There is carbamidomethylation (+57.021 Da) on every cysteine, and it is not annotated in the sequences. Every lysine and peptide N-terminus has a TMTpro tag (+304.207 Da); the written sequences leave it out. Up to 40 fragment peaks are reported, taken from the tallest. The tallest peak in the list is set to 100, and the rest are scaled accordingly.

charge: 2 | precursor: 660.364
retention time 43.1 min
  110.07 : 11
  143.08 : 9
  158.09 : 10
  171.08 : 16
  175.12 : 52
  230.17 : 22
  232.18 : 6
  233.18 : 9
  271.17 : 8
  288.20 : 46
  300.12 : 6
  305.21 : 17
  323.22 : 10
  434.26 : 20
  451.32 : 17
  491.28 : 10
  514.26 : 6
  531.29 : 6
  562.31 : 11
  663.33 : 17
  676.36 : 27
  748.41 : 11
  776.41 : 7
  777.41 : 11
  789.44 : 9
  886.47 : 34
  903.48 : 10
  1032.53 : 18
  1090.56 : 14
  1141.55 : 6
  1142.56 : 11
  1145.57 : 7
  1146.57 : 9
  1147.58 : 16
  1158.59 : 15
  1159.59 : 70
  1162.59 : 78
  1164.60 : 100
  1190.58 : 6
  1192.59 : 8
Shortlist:
#1 Q[Deamidated]GANINEIR (confidence 99%)
Modifications: deamidation on Q1; Molecular formula: C49[13C]7H95N15[15N]2O19; Intensity explained: 37%; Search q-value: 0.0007; Protein: Poly(rC)-binding protein 1 (PCBP1, Q15365); Location: 298-306; Taxon: Homo sapiens; Measured neutral mass: 1318.713 Da; Residues whose order the peaks leave open: none
Matched peaks:
  110.07 : 11 "none"
  143.08 : 9 "none"
  158.09 : 10 "y1-NH3"
  171.08 : 16 "none"
  175.12 : 52 "y1"
  230.17 : 22 "none"
  232.18 : 6 "none"
  233.18 : 9 "none"
  271.17 : 8 "y2-NH3"
  288.20 : 46 "y2"
  300.12 : 6 "none"
  305.21 : 17 "tag ion"
  323.22 : 10 "none"
  434.26 : 20 "b1"
  451.32 : 17 "none"
  491.28 : 10 "b2"
  514.26 : 6 "y4-NH3"
  531.29 : 6 "y4"
  562.31 : 11 "b3"
  663.33 : 17 "none"
  676.36 : 27 "b4"
  748.41 : 11 "none"
  776.41 : 7 "none"
  777.41 : 11 "none"
  789.44 : 9 "b5"
  886.47 : 34 "y8"
  903.48 : 10 "b6"
  1032.53 : 18 "b7"
  1090.56 : 14 "none"
  1141.55 : 6 "none"
  1142.56 : 11 "none"
  1145.57 : 7 "none"
  1146.57 : 9 "none"
  1147.58 : 16 "none"
  1158.59 : 15 "none"
  1159.59 : 70 "none"
  1162.59 : 78 "none"
  1164.60 : 100 "none"
  1190.58 : 6 "none"
  1192.59 : 8 "none"

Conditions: The material is from Homo sapiens. The digest was prepared with trypsin. Spectra from Orbitrap Exploris 480, fragmentation method HCD.